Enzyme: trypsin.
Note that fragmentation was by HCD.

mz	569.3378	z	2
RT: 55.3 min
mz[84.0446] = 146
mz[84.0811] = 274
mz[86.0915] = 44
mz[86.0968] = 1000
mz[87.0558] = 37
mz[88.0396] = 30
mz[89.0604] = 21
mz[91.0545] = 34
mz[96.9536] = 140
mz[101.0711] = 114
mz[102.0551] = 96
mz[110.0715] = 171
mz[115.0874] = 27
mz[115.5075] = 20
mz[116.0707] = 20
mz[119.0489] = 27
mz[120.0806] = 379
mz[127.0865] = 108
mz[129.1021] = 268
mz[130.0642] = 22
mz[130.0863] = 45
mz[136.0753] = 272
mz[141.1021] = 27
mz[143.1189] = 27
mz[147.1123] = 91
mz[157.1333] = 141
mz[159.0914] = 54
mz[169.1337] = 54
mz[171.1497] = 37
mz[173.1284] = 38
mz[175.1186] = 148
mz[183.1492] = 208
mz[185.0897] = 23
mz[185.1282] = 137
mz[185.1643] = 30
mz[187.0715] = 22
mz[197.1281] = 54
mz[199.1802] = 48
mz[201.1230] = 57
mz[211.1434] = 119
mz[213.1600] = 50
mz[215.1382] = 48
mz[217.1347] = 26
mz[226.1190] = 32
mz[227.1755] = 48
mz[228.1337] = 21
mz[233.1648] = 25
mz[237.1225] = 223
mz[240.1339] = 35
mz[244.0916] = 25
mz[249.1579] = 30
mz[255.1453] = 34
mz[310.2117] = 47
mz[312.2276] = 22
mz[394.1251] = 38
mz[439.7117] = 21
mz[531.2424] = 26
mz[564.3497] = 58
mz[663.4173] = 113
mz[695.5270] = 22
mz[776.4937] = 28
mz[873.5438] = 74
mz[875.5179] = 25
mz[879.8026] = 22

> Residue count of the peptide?
Residues: 9.

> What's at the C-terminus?
Arginine, symbol R.

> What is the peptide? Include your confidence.
TYPIVLYLR 98%

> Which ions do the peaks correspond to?
| m/z | ion |
|---|---|
| 86.0968 | immonium L/I |
| 136.0753 | immonium Y |
| 175.1186 | y1 |
| 237.1225 | a2 |
| 310.2117 | internal PIV |
| 564.3497 | y4 |
| 663.4173 | y5 |
| 776.4937 | y6 |

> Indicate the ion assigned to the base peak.
You are looking at immonium L/I at m/z 86.0968, which corresponds to the immonium ion of leucine or isoleucine.

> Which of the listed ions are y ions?
y1, y4, y5 and y6.

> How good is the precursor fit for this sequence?
That is an error of +1.5 ppm, since the calculated m/z is 569.3370.

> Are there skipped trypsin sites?
There are none.